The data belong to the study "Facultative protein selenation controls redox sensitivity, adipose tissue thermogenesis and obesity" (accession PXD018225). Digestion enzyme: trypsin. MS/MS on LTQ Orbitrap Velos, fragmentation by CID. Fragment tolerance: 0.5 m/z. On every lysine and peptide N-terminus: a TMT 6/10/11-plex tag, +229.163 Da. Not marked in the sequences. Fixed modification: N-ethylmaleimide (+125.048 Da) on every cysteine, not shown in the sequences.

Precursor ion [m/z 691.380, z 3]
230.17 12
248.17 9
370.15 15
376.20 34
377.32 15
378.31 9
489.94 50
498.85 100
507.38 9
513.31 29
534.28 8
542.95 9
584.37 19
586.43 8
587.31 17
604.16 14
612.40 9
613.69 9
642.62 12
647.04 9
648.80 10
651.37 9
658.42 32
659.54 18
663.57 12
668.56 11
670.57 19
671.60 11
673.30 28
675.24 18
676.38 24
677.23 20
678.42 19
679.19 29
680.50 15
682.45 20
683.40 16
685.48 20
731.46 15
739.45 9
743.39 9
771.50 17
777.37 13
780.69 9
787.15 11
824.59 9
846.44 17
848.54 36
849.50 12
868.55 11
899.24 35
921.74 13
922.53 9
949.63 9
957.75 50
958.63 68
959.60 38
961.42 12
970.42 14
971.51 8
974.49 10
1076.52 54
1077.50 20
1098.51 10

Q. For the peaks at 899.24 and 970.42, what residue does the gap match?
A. The residue matching the gap of 71.18 is alanine (A), residue mass 71.04.

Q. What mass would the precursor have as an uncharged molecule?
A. 2071.118 Da, found by subtracting 1.00728 from the m/z and multiplying the difference by 3.

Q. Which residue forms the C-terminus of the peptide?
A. Lysine (K)

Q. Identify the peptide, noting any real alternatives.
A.
1. DLEALQAQQDFAHK (prob. 99%)

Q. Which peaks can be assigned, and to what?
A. 376.20 y1 | 513.31 y2 | 584.37 y3 | 587.31 b3 or y8^2 | 651.37 y9^2 | 658.42 b4 | 659.54 b4 isotope | 685.48 prec-H2O^3 | 731.46 y4 | 743.39 y11^2 or a5 | 771.50 b5 or b12-H2O^2 | 780.69 b12^2 | 846.44 y5 | 899.24 b6 | 970.42 b7 | 971.51 b7 isotope | 974.49 y6 | 1098.51 b8

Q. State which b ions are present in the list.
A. b4, b6, b7, b8 and b12.